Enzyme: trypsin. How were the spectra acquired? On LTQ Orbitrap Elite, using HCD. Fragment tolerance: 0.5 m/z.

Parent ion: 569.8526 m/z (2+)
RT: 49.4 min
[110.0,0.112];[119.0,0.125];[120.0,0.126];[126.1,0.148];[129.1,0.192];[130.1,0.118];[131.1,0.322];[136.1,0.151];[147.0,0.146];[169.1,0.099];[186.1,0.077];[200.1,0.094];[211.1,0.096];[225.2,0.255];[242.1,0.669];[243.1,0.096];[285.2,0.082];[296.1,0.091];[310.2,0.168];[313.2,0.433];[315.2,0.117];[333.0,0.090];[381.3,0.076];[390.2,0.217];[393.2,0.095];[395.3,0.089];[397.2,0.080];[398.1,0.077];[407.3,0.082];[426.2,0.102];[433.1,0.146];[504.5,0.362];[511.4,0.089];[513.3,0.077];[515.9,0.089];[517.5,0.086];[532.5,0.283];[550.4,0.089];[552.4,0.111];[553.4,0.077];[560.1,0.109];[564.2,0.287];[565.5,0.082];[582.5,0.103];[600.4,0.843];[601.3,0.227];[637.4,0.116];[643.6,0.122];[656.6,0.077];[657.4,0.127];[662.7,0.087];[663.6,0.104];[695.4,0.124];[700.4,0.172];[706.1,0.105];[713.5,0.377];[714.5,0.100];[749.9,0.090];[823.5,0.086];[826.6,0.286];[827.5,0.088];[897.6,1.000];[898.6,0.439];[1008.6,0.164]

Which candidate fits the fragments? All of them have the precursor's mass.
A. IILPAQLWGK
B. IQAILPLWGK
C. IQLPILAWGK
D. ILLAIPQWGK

B - IQAILPLWGK. How many b and y ions does each candidate match? 4 for A, 11 for B, 8 for C and 4 for D.

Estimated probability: 99%
Annotation: y1 (147.0), y3 (390.2), y5 (600.4), y6 (713.5), y7 (826.6), y8 (897.6), y9^2 (513.3), b2 (242.1), b3 (313.2), b4 (426.2), y1-H2O (129.1), y2-H2O (186.1), y9-NH3 (1008.6), b2-NH3 (225.2), a3 (285.2), a5 (511.4), y5 13C (601.3), y6 13C (714.5), y7 13C (827.5), y8 13C (898.6)